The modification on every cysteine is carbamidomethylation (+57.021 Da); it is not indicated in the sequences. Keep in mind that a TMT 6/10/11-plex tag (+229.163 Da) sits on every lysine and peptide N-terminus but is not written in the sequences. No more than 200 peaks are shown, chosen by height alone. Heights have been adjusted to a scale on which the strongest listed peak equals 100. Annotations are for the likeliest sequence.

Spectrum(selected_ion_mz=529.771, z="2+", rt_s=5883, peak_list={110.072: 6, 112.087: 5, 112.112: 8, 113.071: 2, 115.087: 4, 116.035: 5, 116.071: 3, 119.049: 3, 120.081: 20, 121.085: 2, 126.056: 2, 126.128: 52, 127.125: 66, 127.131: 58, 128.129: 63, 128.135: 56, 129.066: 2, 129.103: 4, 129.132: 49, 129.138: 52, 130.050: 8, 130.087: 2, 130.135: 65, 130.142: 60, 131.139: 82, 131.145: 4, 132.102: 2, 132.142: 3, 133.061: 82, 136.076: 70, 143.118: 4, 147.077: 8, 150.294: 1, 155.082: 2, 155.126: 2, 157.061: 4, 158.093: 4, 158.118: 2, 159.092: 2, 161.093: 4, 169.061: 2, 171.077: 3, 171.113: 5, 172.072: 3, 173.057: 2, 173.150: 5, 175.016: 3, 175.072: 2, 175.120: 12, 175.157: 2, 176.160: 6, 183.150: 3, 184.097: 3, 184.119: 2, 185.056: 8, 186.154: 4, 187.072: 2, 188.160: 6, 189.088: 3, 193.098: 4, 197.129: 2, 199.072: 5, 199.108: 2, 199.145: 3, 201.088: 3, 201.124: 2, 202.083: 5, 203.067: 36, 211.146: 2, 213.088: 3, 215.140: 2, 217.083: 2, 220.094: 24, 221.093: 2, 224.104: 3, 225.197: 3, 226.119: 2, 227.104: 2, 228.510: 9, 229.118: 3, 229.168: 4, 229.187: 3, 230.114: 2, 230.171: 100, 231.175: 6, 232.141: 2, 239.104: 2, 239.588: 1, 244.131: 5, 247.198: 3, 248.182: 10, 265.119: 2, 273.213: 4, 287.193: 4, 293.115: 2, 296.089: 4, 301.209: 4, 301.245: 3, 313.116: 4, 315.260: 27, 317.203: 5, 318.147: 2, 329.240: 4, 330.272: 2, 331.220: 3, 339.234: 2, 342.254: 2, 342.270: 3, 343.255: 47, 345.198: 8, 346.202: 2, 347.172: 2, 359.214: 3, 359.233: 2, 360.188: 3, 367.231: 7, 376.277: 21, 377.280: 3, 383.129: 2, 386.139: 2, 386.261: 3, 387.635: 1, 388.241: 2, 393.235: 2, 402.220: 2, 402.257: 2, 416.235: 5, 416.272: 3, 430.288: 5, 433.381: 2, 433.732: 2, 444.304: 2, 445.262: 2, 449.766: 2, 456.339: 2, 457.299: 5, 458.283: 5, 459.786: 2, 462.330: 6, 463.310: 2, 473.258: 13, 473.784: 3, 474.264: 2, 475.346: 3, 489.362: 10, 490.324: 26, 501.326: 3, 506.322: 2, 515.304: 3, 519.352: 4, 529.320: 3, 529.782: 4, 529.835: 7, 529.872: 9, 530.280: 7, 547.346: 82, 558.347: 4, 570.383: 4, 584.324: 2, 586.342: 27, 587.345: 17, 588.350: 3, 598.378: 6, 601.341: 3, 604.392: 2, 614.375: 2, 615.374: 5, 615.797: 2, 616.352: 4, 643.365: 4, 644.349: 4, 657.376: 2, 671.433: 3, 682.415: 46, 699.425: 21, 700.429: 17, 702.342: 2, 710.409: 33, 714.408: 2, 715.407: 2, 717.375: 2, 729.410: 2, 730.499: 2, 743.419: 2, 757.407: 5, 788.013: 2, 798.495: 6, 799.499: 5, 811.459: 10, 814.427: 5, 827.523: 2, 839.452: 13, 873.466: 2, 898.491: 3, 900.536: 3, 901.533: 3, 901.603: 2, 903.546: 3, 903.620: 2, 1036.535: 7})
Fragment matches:
- 133.061: y1 +N
- 220.094: y2 +S
- 343.255: b1 +L
- 490.324: b2 +F
- 547.346: b3 +G
- 710.409: b4 +Y
- 839.452: b5 +E
- 116.035: y1-17
- 202.083: y2-18
- 203.067: y2-17
- 315.260: a1
- 462.330: a2
- 519.352: a3
- 682.415: a4
- 811.459: a5
- 189.088: ES-28 internal
- 193.098: GY-28 internal
- 199.072: ES-18 internal
- 217.083: ES internal
- 221.093: GY internal
- 265.119: YE-28 internal
- 293.115: YE internal
- 120.081: imm F
- 136.076: imm Y
- 230.171: whole tag
- 126.128: reporter ion
- 127.125: reporter ion
- 127.131: reporter ion
- 128.129: reporter ion
- 128.135: reporter ion
- 129.132: reporter ion
- 129.138: reporter ion
- 130.135: reporter ion
- 130.142: reporter ion
- 131.139: reporter ion
- 131.145: reporter ion
- 121.085: imm F M+1
- 132.142: reporter ion M+1
- 231.175: whole tag M+1
Best hit: LFGYESN (prob. 0.98)
Mods: only the fixed ones
Chemical formula: C46[13C]4H72N9[15N]O15
Calculated monoisotopic mass: 1057.5283 Da
Explained intensity: 66%
Bonds covered: 6 of 6
Observed mass: 1057.527 Da
Termini: one end was not made by the enzyme
Order not fixed by the main ion series: none

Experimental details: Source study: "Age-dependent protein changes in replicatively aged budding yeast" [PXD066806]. The sample analysed here came from Saccharomyces cerevisiae. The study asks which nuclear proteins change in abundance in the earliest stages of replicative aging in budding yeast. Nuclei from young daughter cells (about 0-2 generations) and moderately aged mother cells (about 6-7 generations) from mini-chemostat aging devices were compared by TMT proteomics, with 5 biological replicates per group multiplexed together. Sample details: strain: BY4743 (diploid); material: isolated nuclei. enzyme=trypsin. Analysis was carried out on Q Exactive.